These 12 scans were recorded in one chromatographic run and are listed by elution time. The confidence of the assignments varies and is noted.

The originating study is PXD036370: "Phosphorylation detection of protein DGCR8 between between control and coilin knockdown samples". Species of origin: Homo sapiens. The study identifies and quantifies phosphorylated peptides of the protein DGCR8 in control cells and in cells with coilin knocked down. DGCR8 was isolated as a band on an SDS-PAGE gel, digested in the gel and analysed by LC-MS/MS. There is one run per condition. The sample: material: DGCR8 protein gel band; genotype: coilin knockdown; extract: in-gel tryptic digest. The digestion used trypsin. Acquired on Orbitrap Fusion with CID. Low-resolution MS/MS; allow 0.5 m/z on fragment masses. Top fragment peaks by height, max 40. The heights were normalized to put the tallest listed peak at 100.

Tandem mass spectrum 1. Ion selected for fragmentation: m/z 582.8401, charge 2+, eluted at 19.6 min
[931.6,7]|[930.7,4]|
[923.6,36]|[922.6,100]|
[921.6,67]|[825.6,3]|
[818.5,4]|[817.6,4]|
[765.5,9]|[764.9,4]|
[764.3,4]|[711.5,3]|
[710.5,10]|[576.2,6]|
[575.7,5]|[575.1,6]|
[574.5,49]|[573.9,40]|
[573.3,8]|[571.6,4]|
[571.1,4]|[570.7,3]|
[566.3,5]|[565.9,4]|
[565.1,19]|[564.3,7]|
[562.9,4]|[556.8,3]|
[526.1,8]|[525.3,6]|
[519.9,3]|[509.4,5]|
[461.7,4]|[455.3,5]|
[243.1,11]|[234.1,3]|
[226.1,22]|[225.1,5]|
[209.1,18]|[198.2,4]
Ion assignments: 922.6 -> y8; 573.9 -> precursor-H2O²⁺; 923.6 -> y8+i; 226.1 -> b2-NH3; 243.1 -> b2; 710.5 -> y6; 931.6 -> b8; 455.3 -> b4; 225.1 -> b2-H2O; 818.5 -> b7; 234.1 -> y2; 711.5 -> y6+i; 825.6 -> y7
Best candidate: NKPN[Deamidated]LHILSK (almost certain, 98%)
Modified residues: deamidation on N4; Elemental formula: C52H89N15O15; From protein: Microprocessor complex subunit DGCR8 (DGCR8, Q8WYQ5); Protein positions: 725-734

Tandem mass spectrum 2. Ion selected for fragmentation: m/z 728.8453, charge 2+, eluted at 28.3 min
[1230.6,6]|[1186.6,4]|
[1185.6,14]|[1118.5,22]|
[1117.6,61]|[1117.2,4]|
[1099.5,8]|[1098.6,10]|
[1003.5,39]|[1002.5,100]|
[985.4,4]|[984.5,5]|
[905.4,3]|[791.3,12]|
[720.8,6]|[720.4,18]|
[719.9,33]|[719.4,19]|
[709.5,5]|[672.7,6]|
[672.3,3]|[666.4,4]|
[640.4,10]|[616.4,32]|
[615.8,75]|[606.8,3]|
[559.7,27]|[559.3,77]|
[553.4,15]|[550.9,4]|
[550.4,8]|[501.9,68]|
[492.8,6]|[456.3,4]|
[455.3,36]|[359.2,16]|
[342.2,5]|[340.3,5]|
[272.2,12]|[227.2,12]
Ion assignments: 1002.5 -> y9; 559.3 -> y10²⁺; 615.8 -> y11²⁺; 501.9 -> y9²⁺; 1117.6 -> y10; 1003.5 -> y9+i; 455.3 -> b4; 719.9 -> precursor-H2O²⁺; 1118.5 -> y10+i; 359.2 -> y3; 553.4 -> y5; 1185.6 -> b11; 272.2 -> y2; 227.2 -> b2; 791.3 -> y7; 1098.6 -> b10; 640.4 -> y6; 492.8 -> y9-H2O²⁺; 1230.6 -> y11; 984.5 -> y9-H2O; 342.2 -> y3-NH3; 340.3 -> b3; 1186.6 -> b11+i; 666.4 -> b6; 456.3 -> b4+i; 606.8 -> y11-H2O²⁺; 672.3 -> y12²⁺; 905.4 -> y8
Best candidate: LLIDPNC[Trioxidation]SGHSPR (highly likely, 90%)
Modified residues: trioxidation on C7; Elemental formula: C59H97N19O22S; From protein: Microprocessor complex subunit DGCR8 (DGCR8, Q8WYQ5); Protein positions: 85-97

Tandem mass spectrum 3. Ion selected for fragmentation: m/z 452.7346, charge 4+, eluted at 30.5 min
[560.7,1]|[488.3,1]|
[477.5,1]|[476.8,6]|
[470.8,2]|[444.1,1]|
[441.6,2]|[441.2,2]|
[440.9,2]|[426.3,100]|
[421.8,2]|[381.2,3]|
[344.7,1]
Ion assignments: 476.8 -> y12³⁺; 381.2 -> b3
Best candidate: KHDPPLSSIPC[Carbamidomethyl]LH[Oxidation]YK (less likely, 35%)

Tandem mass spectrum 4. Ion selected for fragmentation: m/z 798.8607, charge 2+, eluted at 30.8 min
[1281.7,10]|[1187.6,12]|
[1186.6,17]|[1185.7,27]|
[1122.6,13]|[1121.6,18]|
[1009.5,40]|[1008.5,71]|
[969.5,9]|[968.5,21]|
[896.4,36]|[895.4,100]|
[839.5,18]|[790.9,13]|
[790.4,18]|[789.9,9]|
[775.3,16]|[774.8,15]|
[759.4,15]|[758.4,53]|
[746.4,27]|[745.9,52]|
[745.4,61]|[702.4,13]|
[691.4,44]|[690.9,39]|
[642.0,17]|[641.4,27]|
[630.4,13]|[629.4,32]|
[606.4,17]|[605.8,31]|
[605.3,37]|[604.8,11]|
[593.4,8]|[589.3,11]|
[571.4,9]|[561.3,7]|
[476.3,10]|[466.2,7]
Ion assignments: 895.4 -> y6; 1008.5 -> y7; 758.4 -> y5; 1009.5 -> y7+i; 690.9 -> y10²⁺; 896.4 -> y6+i; 629.4 -> y4; 641.4 -> y9²⁺; 968.5 -> b8; 839.5 -> b7; 1121.6 -> y8; 759.4 -> y5+i; 1122.6 -> y8+i; 702.4 -> b6; 630.4 -> y4+i; 589.3 -> b5; 1281.7 -> y9; 476.3 -> b4; 571.4 -> b5-H2O; 969.5 -> b8+i; 789.9 -> precursor-H2O²⁺; 561.3 -> a5; 466.2 -> y3
Best candidate: SEVC[Carbamidomethyl]ILHEYM[Dioxidation]QR (highly likely, 85%)
Modified residues: carbamidomethylation on C4 and dioxidation on M10; Elemental formula: C66H105N19O23S2; From protein: Microprocessor complex subunit DGCR8 (DGCR8, Q8WYQ5); Protein positions: 511-522

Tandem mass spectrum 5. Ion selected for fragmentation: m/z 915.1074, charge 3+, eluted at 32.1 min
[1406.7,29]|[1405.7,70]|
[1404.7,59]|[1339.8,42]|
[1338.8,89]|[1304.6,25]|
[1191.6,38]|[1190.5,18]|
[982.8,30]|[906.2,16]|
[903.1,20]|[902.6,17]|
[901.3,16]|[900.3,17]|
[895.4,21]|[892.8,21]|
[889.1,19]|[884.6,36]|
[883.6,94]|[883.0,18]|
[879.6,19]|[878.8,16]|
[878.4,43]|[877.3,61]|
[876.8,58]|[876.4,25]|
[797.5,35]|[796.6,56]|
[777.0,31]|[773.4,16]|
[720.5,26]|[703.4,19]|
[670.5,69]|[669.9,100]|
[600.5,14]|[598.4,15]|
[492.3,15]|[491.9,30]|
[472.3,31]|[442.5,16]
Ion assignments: 669.9 -> y13²⁺; 883.6 -> y8; 1338.8 -> y13; 1405.7 -> b12; 876.8 -> y24³⁺; 796.6 -> y7; 1339.8 -> y13+i; 1191.6 -> b10; 884.6 -> y8+i; 797.5 -> y7+i; 472.3 -> y4; 777.0 -> y15²⁺; 982.8 -> y9; 491.9 -> y9²⁺; 1406.7 -> b12+i; 720.5 -> y14²⁺; 1304.6 -> b11; 703.4 -> b12²⁺; 442.5 -> y8²⁺; 600.5 -> y5
Best candidate: DN[Deamidated]EEREQSSDLTPSGDVSPVKPLSR (about even, 50%); else DNEEREQ[Deamidated]SSDLTPSGDVSPVKPLSR (less likely, 25%); else DNEEREQSSDLTPSGDVSPVKPLSR isolated at M+1 (less likely, 5%)

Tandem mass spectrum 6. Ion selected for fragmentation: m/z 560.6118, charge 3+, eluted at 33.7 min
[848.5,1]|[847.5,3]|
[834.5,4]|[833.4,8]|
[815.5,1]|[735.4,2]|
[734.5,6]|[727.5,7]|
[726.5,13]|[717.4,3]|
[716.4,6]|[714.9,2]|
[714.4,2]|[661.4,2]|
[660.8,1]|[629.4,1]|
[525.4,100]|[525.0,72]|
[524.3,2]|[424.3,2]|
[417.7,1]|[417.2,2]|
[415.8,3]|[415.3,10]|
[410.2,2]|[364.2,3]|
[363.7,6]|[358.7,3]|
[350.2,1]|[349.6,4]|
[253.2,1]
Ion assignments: 415.3 -> b8-H2O²⁺; 833.4 -> y6; 734.5 -> b7; 716.4 -> b7-H2O; 834.5 -> y6+i; 358.7 -> b7-H2O²⁺; 847.5 -> b8; 717.4 -> b7-H2O+i; 424.3 -> b8²⁺; 714.4 -> y12²⁺; 735.4 -> b7+i; 848.5 -> b8+i
Best candidate: HDPPLSSIPC[Carbamidomethyl]LH[Oxidation]YK (less likely, 30%); else HDPPLSSIP[Oxidation]C[Carbamidomethyl]LHYK (less likely, 10%)

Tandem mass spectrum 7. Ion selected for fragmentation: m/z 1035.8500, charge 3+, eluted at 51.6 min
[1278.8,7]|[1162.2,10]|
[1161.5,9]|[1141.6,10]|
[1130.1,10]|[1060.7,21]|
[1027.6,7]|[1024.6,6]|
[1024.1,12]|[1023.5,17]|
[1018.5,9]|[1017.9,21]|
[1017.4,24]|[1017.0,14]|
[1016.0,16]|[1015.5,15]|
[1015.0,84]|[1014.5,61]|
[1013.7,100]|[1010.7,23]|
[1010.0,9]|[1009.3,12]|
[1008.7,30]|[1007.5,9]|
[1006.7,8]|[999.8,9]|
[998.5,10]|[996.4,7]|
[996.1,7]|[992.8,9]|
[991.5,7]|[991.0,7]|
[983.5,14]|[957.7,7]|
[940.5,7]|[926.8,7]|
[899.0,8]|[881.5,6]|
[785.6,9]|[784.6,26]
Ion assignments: 784.6 -> y6; 1010.7 -> y9-NH3; 1060.7 -> b10; 1023.5 -> y17²⁺; 1141.6 -> y10; 785.6 -> y6+i; 1161.5 -> b21²⁺; 1027.6 -> y9; 1278.8 -> y11; 940.5 -> y8
Best candidate: GRPPTEPLPDGW[Oxidation]IM[Oxidation]TFHNSGVPVYLHR (less likely, 20%); else GRPPTEPLPDGWIM[Oxidation]TFH[Oxidation]NSGVPVYLHR (less likely, 10%)

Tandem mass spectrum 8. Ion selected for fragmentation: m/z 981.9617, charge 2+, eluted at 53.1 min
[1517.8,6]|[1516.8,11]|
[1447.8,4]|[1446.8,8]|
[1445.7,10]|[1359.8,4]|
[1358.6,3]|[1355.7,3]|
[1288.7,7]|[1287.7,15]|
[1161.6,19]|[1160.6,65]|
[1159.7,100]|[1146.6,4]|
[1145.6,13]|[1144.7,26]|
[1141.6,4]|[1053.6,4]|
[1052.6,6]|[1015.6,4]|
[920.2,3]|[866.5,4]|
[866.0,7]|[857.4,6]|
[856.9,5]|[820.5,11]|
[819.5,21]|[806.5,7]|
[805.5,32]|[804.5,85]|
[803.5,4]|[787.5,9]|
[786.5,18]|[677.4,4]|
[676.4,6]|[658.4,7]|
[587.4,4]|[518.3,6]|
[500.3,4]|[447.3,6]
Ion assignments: 1159.7 -> y11; 804.5 -> b8; 805.5 -> b8+i; 786.5 -> b8-H2O; 1287.7 -> y12; 1516.8 -> y15; 1445.7 -> y14; 1446.8 -> y14+i; 1288.7 -> y12+i; 658.4 -> b7-H2O; 447.3 -> b4; 676.4 -> b7; 1517.8 -> y15+i; 518.3 -> b5; 1141.6 -> y11-H2O; 587.4 -> b6-H2O; 803.5 -> y7; 1359.8 -> y13+i; 500.3 -> b5-H2O; 677.4 -> b7+i; 1358.6 -> y13
Best candidate: M[Oxidation]SIVASAQP[Oxidation]GGEPLC[Carbamidomethyl]TVDV (less likely, 25%); else M[Oxidation]SIVASAQPGGEP[Oxidation]LC[Carbamidomethyl]TVDV (less likely, 15%)

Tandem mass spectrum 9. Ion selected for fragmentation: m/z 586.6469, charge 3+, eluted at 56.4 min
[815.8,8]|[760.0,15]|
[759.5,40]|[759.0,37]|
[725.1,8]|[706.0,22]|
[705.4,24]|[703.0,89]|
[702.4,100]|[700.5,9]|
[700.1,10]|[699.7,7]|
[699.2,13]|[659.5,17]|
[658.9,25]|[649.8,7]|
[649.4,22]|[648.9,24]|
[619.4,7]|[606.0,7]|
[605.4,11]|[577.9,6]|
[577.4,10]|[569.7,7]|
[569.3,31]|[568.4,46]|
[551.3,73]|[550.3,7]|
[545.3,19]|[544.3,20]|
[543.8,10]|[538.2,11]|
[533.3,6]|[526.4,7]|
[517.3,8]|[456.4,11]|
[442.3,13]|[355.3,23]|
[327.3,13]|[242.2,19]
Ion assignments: 702.4 -> y11²⁺; 759.0 -> y12²⁺; 658.9 -> y10²⁺; 355.3 -> b4; 544.3 -> y13³⁺; 242.2 -> b3; 442.3 -> b5; 327.3 -> a4; 605.4 -> b11²⁺; 815.8 -> y13²⁺
Best candidate: AGLLSP[Oxidation]YQILHEC[Carbamidomethyl]LK (less likely, 20%); else AGLLSPYQILH[Oxidation]EC[Carbamidomethyl]LK (less likely, 15%)

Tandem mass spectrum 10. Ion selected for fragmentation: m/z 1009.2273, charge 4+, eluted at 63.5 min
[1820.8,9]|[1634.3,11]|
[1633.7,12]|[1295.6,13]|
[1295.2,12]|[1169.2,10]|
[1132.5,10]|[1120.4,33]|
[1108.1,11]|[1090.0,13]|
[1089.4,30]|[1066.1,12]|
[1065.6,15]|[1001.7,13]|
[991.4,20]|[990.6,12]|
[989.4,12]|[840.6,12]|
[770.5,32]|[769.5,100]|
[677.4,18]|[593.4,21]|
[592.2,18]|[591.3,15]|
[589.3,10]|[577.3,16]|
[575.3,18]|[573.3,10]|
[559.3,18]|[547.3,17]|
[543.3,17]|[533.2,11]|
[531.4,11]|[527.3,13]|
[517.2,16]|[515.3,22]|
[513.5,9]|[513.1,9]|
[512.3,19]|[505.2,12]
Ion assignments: 769.5 -> y8; 1120.4 -> y34³⁺; 770.5 -> y8+i; 512.3 -> b5-H2O; 677.4 -> b6; 527.3 -> y5-NH3; 840.6 -> y9; 1169.2 -> y35³⁺; 1820.8 -> b17
Best candidate: SAELEFPLDEPDSM[Oxidation]GADPGPPDEKDPLGAEAAPGALGQVK (less likely, 25%); else SAELEFPLDEPDSMGADP[Oxidation]GPPDEKDPLGAEAAPGALGQVK (less likely, 5%)

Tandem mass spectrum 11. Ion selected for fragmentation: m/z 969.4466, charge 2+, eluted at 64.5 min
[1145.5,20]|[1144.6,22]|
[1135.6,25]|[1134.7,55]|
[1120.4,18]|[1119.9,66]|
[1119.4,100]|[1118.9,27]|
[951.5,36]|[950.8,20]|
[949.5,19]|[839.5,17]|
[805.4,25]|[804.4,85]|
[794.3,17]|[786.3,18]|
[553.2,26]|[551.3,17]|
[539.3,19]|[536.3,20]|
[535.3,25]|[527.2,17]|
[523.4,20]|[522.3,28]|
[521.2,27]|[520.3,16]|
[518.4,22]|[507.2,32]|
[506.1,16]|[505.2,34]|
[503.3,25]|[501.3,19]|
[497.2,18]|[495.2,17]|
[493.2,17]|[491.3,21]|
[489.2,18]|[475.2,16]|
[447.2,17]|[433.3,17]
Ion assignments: 804.4 -> b8; 1134.7 -> y11; 805.4 -> b8+i; 1135.6 -> y11+i; 518.4 -> b5; 1144.6 -> b12; 1145.5 -> b12+i; 786.3 -> b8-H2O; 794.3 -> y7; 447.2 -> b4; 433.3 -> y4
Best candidate: M[Oxidation]SIVASAQPGGEPLC[Trioxidation]TVDV (less likely, 35%)

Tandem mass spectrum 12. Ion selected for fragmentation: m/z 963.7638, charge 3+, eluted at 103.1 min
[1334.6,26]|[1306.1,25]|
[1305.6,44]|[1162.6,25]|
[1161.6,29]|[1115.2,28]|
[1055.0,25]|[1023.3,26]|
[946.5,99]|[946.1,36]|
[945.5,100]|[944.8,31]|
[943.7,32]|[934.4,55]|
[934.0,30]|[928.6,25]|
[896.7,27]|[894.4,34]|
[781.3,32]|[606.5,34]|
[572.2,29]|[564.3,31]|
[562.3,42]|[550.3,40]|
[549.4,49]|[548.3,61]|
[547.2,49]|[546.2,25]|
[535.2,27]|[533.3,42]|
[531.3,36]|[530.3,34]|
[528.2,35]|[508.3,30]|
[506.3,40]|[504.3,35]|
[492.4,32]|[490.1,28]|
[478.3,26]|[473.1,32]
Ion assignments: 1305.6 -> b23²⁺; 562.3 -> b5; 894.4 -> y9; 781.3 -> y8; 934.0 -> b16²⁺; 1161.6 -> b10; 1023.3 -> y10; 1055.0 -> b18²⁺; 1162.6 -> b10+i
Best candidate: VEYAVLDELEDFTDNLELDEEGAGGF (about even, 60%)